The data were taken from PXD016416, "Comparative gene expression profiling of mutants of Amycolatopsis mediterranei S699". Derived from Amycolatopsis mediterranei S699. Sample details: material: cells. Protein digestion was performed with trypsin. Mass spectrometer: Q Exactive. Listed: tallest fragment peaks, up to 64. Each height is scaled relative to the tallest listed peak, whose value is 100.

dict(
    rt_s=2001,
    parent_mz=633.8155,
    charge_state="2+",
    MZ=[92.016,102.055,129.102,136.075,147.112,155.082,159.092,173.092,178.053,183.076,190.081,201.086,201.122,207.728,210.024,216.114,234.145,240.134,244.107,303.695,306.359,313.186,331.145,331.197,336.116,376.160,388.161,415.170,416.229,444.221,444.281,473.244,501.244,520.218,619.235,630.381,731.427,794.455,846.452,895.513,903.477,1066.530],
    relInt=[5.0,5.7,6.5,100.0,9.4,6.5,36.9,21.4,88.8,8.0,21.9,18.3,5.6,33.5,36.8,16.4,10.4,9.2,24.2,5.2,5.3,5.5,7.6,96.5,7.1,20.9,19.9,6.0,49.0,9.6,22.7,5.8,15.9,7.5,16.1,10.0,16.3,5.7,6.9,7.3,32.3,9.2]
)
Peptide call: EAYGDTSVLPSK
Confidence: high
Monoisotopic mass: 1265.6139 Da | Error: +2.0 ppm | Protein match: Pyruvate carboxylase (RAM_08940, A0A9R0NT92) | Protein positions: 973-984 | Taxon: Amycolatopsis mediterranei | Measured neutral mass: 1265.616 Da | Order not shown by the fragments: E1-A2, S7-V8
What each peak is: 102.055 [a1], 129.102 [y1-H2O], 136.075 [imm Y], 147.112 [y1], 173.092 [a2], 183.076 [b2-H2O], 201.086 [b2], 234.145 [y2], 313.186 [y3-H2O], 331.197 [y3], 336.116 [int YGD], 444.281 [y4], 619.235 [b6-H2O], 630.381 [y6], 731.427 [y7], 846.452 [y8], 903.477 [y9], 1066.530 [y10]